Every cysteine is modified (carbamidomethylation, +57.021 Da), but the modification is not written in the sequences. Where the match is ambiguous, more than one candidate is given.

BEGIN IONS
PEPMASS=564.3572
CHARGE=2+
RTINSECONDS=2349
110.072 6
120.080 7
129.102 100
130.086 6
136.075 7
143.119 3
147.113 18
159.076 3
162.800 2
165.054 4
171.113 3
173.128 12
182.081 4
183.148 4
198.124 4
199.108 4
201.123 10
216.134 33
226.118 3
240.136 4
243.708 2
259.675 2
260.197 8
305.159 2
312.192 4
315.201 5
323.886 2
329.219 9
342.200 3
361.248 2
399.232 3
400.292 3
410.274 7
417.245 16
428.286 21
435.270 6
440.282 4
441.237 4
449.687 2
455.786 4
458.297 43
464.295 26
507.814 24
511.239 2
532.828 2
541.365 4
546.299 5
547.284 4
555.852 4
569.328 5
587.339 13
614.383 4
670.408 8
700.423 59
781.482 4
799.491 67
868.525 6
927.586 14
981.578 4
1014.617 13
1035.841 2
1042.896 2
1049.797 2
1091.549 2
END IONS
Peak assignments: 129.102 [y1-H2O]; 130.086 [y1-NH3]; 147.113 [y1]; 171.113 [internal PT-CO]; 173.128 [a2]; 198.124 [internal SK-H2O]; 199.108 [internal PT]; 201.123 [b2]; 216.134 [internal SK]; 260.197 [y2]; 312.192 [b3-NH3]; 315.201 [internal SKV]; 329.219 [b3]; 342.200 [y6-NH3(2+)]; 361.248 [y3]; 400.292 [a4]; 410.274 [b4-H2O]; 428.286 [b4]; 440.282 [y4-H2O]; 441.237 [internal LEPT]; 455.786 [y8-NH3(2+)]; 458.297 [y4]; 464.295 [y8(2+)]; 507.814 [y9(2+)]; 541.365 [b5]; 569.328 [y5-H2O]; 587.339 [y5]; 670.408 [b6]; 700.423 [y6]; 781.482 [y7-H2O]; 799.491 [y7]; 927.586 [y8]; 1014.617 [y9]
Best hit: LSKVLEPTLK
Est. probability: 0.99
Chemical formula: C52H94N12O15
Calculated mass: 1126.6962 Da
Bond coverage: 9 of 9
Species: Homo sapiens
Precursor neutral mass: 1126.700 Da

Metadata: The sample is from Homo sapiens. Ions fragmented via HCD.